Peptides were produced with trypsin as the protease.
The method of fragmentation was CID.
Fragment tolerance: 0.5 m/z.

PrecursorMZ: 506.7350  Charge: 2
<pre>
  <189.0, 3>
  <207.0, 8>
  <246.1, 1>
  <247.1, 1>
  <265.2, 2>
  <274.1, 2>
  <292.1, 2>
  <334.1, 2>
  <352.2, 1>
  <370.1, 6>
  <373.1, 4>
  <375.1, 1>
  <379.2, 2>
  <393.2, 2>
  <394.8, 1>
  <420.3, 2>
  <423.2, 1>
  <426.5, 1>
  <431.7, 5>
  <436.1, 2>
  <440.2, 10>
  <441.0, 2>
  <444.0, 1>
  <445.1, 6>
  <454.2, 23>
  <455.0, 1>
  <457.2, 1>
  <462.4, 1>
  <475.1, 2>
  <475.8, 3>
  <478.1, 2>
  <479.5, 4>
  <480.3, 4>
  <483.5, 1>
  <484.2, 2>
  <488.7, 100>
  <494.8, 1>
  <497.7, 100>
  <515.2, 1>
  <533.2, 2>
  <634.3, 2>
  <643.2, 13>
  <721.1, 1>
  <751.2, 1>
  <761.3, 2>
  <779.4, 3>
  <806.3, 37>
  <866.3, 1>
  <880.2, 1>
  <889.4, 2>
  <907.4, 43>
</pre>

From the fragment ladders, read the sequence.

For the precursor at m/z 506.7350 in charge state 2+, the neutral mass is 1011.455 Da.

In the y series, reading runs from the C-terminus and begins at water plus a proton (19.018):
y2 207.0: +188.0 = a gap that could be G + M, or S + T
y3 370.1: +163.1 = Y
y5 634.3: +264.2 = a gap that could be T + Y
Interval from the last y ion to the full peptide (MH+): 378.2 = a gap that this step does not resolve

Start at 1.007 (a proton) and follow the b series from the N-terminus:
b? 480.3: +479.3 = a gap that this step does not resolve
b? 643.2: +162.9 = Y
b? 806.3: +163.1 = Y
b? 907.4: +101.1 = T
Spacing between the final b ion and MH+ minus water: 87.1 = S

Joining the ladders at b 480.3 and y 634.3: 101.1 = T

These singly charged ions give only part of the sequence: (378.2 Da)TYYTS.

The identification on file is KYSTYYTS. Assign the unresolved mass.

Gap 378.2 -> KYS (378.190)
Total: 1011.455 Da calculated, 1011.455 Da from the precursor.

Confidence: near certain
Identified fragments:
  207.0 y(2)
  370.1 y(3)
  634.3 y(5)
  480.3 b(4)
  643.2 b(5)
  806.3 b(6)
  907.4 b(7)
  454.2 b(7)^2+
  189.0 y(2)-H2O
  274.1 b(2)-H2O
  889.4 b(7)-H2O
  497.7 parent-H2O^2+